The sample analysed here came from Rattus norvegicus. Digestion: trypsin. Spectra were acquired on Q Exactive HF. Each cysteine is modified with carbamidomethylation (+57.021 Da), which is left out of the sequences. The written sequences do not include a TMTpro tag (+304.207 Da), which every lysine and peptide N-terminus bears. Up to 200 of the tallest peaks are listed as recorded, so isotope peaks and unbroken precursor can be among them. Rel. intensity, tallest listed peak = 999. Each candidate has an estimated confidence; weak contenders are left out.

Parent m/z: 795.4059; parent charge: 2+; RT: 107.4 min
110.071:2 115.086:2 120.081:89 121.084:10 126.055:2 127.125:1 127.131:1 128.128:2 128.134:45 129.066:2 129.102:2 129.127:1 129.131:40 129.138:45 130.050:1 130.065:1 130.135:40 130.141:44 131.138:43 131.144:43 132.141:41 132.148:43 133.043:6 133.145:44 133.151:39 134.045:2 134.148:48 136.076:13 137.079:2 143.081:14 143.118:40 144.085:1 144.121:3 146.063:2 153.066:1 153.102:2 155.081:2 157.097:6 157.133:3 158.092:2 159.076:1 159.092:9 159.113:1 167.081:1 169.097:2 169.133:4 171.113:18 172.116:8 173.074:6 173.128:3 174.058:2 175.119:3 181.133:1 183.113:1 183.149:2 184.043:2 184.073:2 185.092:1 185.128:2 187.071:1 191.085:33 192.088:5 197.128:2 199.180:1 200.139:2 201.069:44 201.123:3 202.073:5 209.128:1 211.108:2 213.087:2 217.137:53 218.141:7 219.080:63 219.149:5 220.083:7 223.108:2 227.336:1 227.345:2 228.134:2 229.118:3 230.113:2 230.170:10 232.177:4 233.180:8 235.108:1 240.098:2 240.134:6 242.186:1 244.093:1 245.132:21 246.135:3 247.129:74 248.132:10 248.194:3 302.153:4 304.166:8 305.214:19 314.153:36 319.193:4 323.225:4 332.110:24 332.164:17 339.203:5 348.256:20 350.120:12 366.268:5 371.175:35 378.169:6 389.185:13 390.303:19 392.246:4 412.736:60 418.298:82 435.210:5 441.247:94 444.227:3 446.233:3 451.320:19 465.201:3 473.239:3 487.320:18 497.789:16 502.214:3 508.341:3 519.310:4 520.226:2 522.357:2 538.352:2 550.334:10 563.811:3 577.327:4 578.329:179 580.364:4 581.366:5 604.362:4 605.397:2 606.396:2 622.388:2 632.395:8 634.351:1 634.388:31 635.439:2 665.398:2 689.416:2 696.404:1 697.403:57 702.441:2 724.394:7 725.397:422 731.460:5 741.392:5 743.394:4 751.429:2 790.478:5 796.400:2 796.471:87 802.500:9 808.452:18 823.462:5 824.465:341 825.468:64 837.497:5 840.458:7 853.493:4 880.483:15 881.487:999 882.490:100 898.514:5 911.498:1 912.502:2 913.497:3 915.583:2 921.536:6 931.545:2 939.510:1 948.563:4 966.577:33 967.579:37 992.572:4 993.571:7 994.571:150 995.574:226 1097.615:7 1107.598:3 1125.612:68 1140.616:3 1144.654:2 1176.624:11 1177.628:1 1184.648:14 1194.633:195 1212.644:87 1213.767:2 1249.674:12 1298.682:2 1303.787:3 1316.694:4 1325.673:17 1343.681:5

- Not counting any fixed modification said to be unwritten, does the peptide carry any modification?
  No.

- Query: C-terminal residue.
  D = aspartate.

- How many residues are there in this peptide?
  It has 11 residues.

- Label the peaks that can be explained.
  y2 (247.129), y3 (378.169), y4 (465.201), b1 (418.298), b2 (578.329), b3 (725.397), b4 (824.465), b5 (881.487), b6 (994.571), b7 (1125.612), b8 (1212.644), b9 (1343.681), y2-H2O (229.118), b7-H2O (1107.598), b8-H2O (1194.633), b9-H2O (1325.673), a1 (390.303), a2 (550.334), a3 (697.403), a4 (796.471), a5 (853.493), a6 (966.577), a7 (1097.615), a8 (1184.648), int(VG-CO) (129.102), int(GL-CO) (143.118), int(VG) (157.097), int(GL) (171.113), int(MS-CO) (191.085), int(MS-H2O) (201.069), int(LM-CO) (217.137), int(MS) (219.080), int(LM) (245.132), int(GLM) (302.153), int(FVG) (304.166), int(LMS-H2O) (314.153), int(MSM-H2O) (332.110), int(LMS) (332.164), int(MSM) (350.120), int(GLMS) (389.185), Imm-F (120.081), Imm-C(cam) (133.043), intact tag (305.214), reporter (127.125), reporter (127.131), reporter (128.128), reporter (128.134), reporter (129.127), reporter (129.131), reporter (129.138), reporter (130.135), reporter (130.141), reporter (131.138), reporter (131.144), reporter (132.141), reporter (132.148), reporter (133.145), reporter (133.151), reporter (134.148), Imm-F 13C (121.084), int(GL-CO) 13C (144.121), int(MS-CO) 13C (192.088), int(MS-H2O) 13C (202.073), int(LM-CO) 13C (218.141), int(MS) 13C (220.083), int(LM) 13C (246.135), y2 13C (248.132), b4 13C (825.468), b5 13C (882.490), a6 13C (967.579)

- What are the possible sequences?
  LCFVGLMSMID (99%)

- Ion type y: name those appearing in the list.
  y2, y3 and y4.

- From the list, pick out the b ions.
  b1, b2, b3, b4, b5, b6, b7, b8 and b9.